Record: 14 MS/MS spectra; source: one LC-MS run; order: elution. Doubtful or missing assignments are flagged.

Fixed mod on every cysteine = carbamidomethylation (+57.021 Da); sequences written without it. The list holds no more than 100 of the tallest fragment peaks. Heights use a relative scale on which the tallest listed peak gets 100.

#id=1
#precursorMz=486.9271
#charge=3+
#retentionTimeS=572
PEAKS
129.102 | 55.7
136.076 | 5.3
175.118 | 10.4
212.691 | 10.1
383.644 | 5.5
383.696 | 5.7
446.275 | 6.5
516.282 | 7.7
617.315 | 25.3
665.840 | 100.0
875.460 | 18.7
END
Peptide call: KPSDRPSSSATVAR 90%
Mods: none; Mass error: +0.6 ppm; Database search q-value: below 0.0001
Ions assigned:
- 665.840: y13(2+)
- 617.315: y12(2+)
- 875.460: y9
- 175.118: y1
- 516.282: y10(2+)
- 446.275: y4

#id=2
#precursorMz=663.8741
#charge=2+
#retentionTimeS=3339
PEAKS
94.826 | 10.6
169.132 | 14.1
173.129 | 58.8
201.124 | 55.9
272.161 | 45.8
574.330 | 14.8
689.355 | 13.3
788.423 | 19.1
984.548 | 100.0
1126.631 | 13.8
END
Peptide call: TVAAPVVDGTQLR 99%
Mods: none; Mass error: +2.5 ppm; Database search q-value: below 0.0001
Ions assigned:
- 984.548: y9
- 173.129: a2
- 201.124: b2
- 272.161: b3
- 788.423: y7
- 574.330: y5
- 1126.631: y11
- 689.355: y6

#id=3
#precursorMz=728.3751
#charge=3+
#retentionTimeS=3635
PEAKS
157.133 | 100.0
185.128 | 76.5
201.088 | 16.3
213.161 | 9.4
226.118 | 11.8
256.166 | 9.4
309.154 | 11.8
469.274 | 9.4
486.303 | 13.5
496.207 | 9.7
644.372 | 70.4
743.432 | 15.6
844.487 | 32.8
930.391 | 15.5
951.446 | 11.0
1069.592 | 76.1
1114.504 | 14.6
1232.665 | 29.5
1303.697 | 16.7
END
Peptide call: ALAEATDAHAYPQTVGTPTLR 90%
Mods: none; Mass error: +0.7 ppm; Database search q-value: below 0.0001
Ions assigned:
- 157.133: a2
- 185.128: b2
- 1069.592: y10
- 644.372: y6
- 844.487: y8
- 1232.665: y11
- 1303.697: y12
- 201.088: int(AE)
- 743.432: y7
- 1114.504: b11
- 486.303: y4
- 226.118: int(PQ)
- 951.446: b10
- 256.166: b3
- 469.274: y4-NH3

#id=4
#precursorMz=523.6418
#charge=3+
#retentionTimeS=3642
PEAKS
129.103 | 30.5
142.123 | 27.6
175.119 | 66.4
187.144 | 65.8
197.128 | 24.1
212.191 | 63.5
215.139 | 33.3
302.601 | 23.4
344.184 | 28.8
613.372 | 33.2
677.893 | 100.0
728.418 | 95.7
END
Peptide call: ITELVAIRQEQLR 90%
Mods: none; Mass error: -0.6 ppm; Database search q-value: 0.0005
Ions assigned:
- 677.893: y11(2+)
- 728.418: y12(2+)
- 175.119: y1
- 187.144: a2
- 215.139: b2
- 613.372: y10(2+)
- 344.184: b3
- 197.128: b2-H2O

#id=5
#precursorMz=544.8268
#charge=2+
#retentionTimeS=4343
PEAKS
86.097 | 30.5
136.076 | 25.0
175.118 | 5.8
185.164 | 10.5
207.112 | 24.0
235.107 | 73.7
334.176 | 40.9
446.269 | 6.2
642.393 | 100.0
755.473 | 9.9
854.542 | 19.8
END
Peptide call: YAVIPVGITR 99%
Mods: none; Mass error: +0.1 ppm; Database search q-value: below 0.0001
Ions assigned:
- 642.393: y6
- 235.107: b2
- 334.176: b3
- 86.097: Imm-L/I
- 136.076: Imm-Y
- 207.112: a2
- 854.542: y8
- 755.473: y7
- 446.269: y4
- 175.118: y1

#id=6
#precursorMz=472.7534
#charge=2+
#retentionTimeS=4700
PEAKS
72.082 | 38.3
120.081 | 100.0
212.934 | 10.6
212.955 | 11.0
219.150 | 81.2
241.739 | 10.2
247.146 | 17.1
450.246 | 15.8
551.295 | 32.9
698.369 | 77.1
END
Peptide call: VFFTGAFR 90%
Mods: none; Mass error: +0.7 ppm; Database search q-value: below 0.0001
Ions assigned:
- 120.081: Imm-F
- 219.150: a2
- 698.369: y6
- 72.082: Imm-V
- 551.295: y5
- 247.146: b2
- 450.246: y4

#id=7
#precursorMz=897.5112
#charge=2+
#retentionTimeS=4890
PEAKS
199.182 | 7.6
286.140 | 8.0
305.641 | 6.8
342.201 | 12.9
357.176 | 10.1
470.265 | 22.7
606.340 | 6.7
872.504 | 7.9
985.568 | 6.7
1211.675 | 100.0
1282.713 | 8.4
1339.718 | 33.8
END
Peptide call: LIDLGAPEIIVNNEKR 90%
Mods: none; Mass error: +1.8 ppm; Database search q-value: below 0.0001
Ions assigned:
- 1211.675: y10
- 1339.718: y12
- 342.201: b3
- 357.176: int(DLGA)
- 1282.713: y11
- 286.140: int(DLG)
- 872.504: y7
- 199.182: a2
- 606.340: y10(2+)
- 985.568: y8

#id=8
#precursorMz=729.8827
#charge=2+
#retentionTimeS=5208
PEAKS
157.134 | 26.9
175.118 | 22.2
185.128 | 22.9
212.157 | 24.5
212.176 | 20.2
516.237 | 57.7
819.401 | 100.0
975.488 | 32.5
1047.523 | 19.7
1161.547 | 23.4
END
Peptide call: AILDAGVGFVPEDR 90%
Mods: none; Mass error: -0.4 ppm; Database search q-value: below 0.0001
Ions assigned:
- 819.401: y7
- 516.237: y4
- 975.488: y9
- 157.134: a2
- 1161.547: y11
- 185.128: b2
- 175.118: y1

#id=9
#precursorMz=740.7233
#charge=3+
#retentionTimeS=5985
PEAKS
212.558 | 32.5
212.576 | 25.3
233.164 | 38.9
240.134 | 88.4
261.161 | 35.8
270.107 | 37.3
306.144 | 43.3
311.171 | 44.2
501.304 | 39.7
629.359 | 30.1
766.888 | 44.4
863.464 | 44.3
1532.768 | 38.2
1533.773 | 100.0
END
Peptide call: GISAFLVPGDSEALSFGAPEKK 60%
Ions assigned:
- 240.134: b3-H2O
- 766.888: y15(2+)
- 863.464: y8
- 311.171: b4-H2O
- 306.144: int(SAF)
- 501.304: y4
- 233.164: int(FL-CO)
- 1532.768: y15
- 270.107: int(PGD)
- 261.161: int(FL)
- 629.359: y6

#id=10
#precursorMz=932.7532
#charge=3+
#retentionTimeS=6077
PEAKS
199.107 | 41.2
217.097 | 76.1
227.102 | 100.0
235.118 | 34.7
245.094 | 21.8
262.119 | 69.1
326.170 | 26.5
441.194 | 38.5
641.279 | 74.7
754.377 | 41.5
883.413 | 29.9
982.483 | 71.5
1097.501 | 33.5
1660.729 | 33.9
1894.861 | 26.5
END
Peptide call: FNPEVDAEPHWVDYDVELYSTDR 90%
Mods: none; Mass error: +1.0 ppm; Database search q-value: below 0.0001
Ions assigned:
- 227.102: int(PE)
- 641.279: y5
- 982.483: y8
- 262.119: b2
- 754.377: y6
- 199.107: int(PE-CO)
- 441.194: int(PEVD)
- 235.118: int(PH)
- 1660.729: y13
- 1097.501: y9
- 883.413: y7
- 326.170: int(PEV)
- 1894.861: y15
- 245.094: b2-NH3

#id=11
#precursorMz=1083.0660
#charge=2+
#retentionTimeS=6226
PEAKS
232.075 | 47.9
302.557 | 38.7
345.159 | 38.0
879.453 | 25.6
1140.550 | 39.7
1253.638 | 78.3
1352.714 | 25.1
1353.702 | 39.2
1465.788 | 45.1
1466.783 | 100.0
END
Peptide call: ACIAQGVIVLTCGTYGNVIR 90%
Mods: only the fixed ones; Mass error: +1.9 ppm; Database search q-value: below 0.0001
Ions assigned:
- 1253.638: y11
- 232.075: b2
- 1465.788: y13
- 1140.550: y10
- 345.159: b3
- 879.453: y8
- 1352.714: y12

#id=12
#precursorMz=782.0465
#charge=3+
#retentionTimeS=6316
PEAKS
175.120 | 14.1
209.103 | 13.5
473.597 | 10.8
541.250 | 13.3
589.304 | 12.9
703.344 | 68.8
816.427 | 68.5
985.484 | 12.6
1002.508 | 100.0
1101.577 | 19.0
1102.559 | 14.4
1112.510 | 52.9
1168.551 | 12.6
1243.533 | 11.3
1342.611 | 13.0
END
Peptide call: AHNFAQSVEAGMVWLNSNNVR 90%
Mods: none; Mass error: -0.1 ppm; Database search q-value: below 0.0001
Ions assigned:
- 1002.508: y8
- 703.344: y6
- 816.427: y7
- 1112.510: b11
- 1101.577: y9
- 175.120: y1
- 209.103: b2
- 541.250: b5
- 1342.611: b13
- 589.304: y5
- 985.484: y8-NH3
- 1243.533: b12

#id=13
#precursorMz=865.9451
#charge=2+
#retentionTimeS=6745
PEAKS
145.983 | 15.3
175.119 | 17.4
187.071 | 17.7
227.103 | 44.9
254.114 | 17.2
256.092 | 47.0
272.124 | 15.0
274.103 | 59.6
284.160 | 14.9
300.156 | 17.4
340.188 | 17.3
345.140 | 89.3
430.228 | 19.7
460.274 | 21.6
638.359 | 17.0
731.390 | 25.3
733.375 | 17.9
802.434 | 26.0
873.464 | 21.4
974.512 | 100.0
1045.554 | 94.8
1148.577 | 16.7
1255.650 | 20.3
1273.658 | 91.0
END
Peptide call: GTDAIDLATAAAAEAIEK 99%
Mods: none; Mass error: +1.3 ppm; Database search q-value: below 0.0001
Ions assigned:
- 974.512: y10
- 1045.554: y11
- 1273.658: y13
- 345.140: b4
- 274.103: b3
- 256.092: b3-H2O
- 802.434: y8
- 731.390: y7
- 460.274: y4
- 873.464: y9
- 1255.650: y13-H2O
- 187.071: int(DA)
- 300.156: int(DAI)
- 254.114: int(AAE-H2O)
- 272.124: int(AAE)

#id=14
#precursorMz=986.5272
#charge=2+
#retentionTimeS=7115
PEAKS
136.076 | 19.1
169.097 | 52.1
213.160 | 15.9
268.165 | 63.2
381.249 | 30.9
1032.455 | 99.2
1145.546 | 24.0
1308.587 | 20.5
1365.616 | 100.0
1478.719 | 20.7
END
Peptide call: LIPAVLGYLGDADAADEIR 90%
Mods: none; Mass error: +4.3 ppm; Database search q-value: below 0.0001
Ions assigned:
- 1365.616: y13
- 1032.455: y10
- 268.165: int(PAV)
- 169.097: int(PA)
- 381.249: int(IPAV)
- 1145.546: y11
- 1478.719: y14
- 1308.587: y12
- 136.076: Imm-Y
- 213.160: int(VL)

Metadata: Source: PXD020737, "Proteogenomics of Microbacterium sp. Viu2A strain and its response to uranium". Species sampled: Microbacterium sp. Shotgun proteomics of the bacterium Microbacterium sp. Viu2A exposed to 10 µM uranyl nitrate versus an unexposed control. Cells were sampled 30 min, 4 h and 24 h after exposure, and proteins were identified against a database derived from the strain's complete genome. Conditions of this sample: strain: Viu2A. The proteins underwent trypsin digestion. Run on Q Exactive HF.